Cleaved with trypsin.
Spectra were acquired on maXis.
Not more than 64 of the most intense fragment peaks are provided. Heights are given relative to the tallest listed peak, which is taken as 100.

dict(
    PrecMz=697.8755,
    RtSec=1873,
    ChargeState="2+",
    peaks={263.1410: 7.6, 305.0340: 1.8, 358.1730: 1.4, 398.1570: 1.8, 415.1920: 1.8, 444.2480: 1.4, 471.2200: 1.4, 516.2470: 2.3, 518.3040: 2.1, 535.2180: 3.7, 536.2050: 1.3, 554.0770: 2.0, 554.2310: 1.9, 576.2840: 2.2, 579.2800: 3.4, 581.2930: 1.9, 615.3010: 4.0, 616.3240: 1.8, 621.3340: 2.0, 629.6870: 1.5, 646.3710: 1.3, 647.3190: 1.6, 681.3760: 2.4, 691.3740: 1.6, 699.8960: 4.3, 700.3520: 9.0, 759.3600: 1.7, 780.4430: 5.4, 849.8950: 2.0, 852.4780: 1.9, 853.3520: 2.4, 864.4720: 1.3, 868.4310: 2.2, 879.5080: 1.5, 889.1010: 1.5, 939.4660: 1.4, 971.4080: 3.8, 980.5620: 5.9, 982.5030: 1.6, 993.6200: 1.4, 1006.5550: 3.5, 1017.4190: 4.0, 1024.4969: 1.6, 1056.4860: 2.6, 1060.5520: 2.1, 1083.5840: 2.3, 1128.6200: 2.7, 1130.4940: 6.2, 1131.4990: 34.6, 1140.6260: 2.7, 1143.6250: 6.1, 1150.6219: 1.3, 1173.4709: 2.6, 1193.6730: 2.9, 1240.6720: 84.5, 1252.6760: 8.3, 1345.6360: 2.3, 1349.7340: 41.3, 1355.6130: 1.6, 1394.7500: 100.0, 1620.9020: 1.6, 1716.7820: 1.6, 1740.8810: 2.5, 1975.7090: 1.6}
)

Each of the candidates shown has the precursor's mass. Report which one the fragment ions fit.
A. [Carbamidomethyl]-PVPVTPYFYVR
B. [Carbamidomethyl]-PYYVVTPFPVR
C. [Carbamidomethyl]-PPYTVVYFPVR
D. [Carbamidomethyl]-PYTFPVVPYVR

[Carbamidomethyl]-PPYTVVYFPVR, choice C.

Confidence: probable, 90%
Assigned peaks: y4 518.3040, y5 681.3760, y6 780.4430, y7 879.5080, y8 980.5620, y9 1143.6250, y10 1240.6720, b3 415.1920, b4 516.2470, b8 1024.4969, p 1394.7500